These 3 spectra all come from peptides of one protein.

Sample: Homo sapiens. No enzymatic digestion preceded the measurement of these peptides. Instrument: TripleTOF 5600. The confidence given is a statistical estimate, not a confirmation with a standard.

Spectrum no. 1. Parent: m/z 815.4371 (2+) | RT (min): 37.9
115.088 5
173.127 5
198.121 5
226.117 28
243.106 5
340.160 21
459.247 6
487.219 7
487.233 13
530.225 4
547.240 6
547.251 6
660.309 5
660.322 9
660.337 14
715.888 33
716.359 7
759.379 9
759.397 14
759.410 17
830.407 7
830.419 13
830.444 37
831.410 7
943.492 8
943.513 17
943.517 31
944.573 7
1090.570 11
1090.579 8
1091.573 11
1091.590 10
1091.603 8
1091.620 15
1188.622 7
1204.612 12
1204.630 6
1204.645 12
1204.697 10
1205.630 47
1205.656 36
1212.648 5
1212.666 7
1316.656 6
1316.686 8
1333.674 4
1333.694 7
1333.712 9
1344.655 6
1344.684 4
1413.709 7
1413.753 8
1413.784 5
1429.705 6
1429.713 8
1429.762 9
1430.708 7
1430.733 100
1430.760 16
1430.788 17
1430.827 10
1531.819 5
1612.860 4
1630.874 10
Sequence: VTPQNFLAVLRGDAE
How sure: 0.99
Ion assignments: y_8+ at 830.444, y_9+ at 943.517, y_7+ at 759.397, y_6+ at 660.337, y_10+ isotope at 1091.590, y_13+ at 1429.762, y_10+ at 1090.579, y_5+ at 547.251, y_11+ at 1204.630, a_2+ at 173.127, y_5-NH3+ at 530.225

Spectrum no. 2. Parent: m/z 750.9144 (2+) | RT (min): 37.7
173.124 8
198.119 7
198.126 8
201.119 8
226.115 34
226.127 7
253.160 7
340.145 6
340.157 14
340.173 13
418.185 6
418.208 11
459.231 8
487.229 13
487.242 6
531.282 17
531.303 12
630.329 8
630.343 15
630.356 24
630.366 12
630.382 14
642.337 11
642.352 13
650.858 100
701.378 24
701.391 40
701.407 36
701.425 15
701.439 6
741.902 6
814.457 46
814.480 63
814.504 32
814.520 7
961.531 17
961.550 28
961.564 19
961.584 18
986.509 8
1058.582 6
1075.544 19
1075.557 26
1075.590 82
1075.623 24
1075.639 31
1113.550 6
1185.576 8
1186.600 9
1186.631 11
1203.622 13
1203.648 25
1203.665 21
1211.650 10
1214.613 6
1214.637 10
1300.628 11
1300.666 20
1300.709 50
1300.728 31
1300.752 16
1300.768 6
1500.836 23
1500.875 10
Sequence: VTPQNFLAVLRGDA
How sure: 0.99
Ion assignments: y_12++ at 650.858, y_10+ at 1075.590, y_8+ at 814.480, y_12+ at 1300.709, y_7+ at 701.391, int. PQ at 226.115, y_9+ at 961.550, y_11+ at 1203.648, y_13++ at 701.378, y_6+ at 630.356, parent+ at 1500.836, y_5+ at 531.282, int. PQN at 340.157, int. PQNF at 487.229, y_11-NH3+ at 1186.631, y_4+ at 418.208, y_12-NH3++ at 642.337, b_2+ at 201.119, int. PQ-CO at 198.126, a_2+ at 173.124, parent-H2O++ at 741.902, y_10-NH3+ at 1058.582

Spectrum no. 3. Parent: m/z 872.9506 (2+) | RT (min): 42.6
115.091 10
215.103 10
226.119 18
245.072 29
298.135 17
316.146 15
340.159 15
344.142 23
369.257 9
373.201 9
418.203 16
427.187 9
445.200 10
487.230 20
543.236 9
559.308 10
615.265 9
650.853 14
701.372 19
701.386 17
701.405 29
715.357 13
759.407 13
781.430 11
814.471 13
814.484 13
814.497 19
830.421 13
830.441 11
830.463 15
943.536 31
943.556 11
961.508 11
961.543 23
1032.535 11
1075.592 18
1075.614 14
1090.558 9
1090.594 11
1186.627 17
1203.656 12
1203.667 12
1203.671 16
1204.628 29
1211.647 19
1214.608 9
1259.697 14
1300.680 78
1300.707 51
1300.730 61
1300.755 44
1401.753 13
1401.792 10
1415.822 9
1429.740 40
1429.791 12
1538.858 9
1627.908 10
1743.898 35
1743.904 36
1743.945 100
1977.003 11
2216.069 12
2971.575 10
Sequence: EDVTPQNFLAVLRGDA
How sure: 0.99
Ion assignments: y_12+ at 1300.707, y_9-H2O+ at 943.536, b_2+ at 245.072, b_3+ at 344.142, y_9+ at 961.543, int. PQNF at 487.230, y_13++ at 701.372, y_10+ at 1075.592, y_7+ at 701.386, y_11-NH3+ at 1186.627, y_4+ at 418.203, int. PQN at 340.159, a_3+ at 316.146, y_12++ at 650.853, y_13+ at 1401.753, y_8+ at 814.484, y_11+ at 1203.656, b_4+ at 445.200, b_4-H2O+ at 427.187, b_11+ at 1214.608, int. VLR at 369.257

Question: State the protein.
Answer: Legumain (LGMN, Q99538).

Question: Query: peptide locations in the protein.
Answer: EDVTPQNFLAVLRGDA (106-121), VTPQNFLAVLRGDA (108-121), VTPQNFLAVLRGDAE (108-122).

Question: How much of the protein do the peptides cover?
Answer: 17 of 433 residues; coverage 4%.